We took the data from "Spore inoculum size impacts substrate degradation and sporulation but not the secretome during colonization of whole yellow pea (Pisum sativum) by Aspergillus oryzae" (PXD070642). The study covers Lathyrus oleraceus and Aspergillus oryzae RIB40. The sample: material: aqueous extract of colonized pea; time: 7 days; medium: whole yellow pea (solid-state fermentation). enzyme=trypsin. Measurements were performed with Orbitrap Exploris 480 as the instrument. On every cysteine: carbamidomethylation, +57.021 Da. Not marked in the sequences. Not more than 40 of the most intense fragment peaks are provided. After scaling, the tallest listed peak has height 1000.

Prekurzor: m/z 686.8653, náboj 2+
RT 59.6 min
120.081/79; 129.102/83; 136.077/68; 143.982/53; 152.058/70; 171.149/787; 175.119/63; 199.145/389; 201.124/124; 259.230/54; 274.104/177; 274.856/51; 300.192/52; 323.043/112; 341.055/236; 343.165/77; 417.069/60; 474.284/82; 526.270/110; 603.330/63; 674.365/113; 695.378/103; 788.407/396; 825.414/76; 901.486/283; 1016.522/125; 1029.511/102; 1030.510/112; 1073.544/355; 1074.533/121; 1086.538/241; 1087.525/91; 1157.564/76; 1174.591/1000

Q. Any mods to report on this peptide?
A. The answer is no.

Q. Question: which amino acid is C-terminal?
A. Arginine, written R.

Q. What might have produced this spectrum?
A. {"VVTGDINAEWLR": "99%"}

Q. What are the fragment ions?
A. 175.119 [y1 +R]; 474.284 [y3 +WL]; 603.330 [y4 +E]; 674.365 [y5 +A]; 788.407 [y6 +N]; 901.486 [y7 +I]; 1016.522 [y8 +D]; 1073.544 [y9 +G]; 1174.591 [y10 +T]; 199.145 [b2 +VV]; 300.192 [b3 +T]; 1157.564 [y10-NH3]; 171.149 [a2]; 201.124 [internal VT]; 274.104 [internal TGD]; 343.165 [internal DIN]

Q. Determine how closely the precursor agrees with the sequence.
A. Error in ppm: +1.0 (calculated m/z 686.8646).

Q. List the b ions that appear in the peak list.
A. b2 and b3.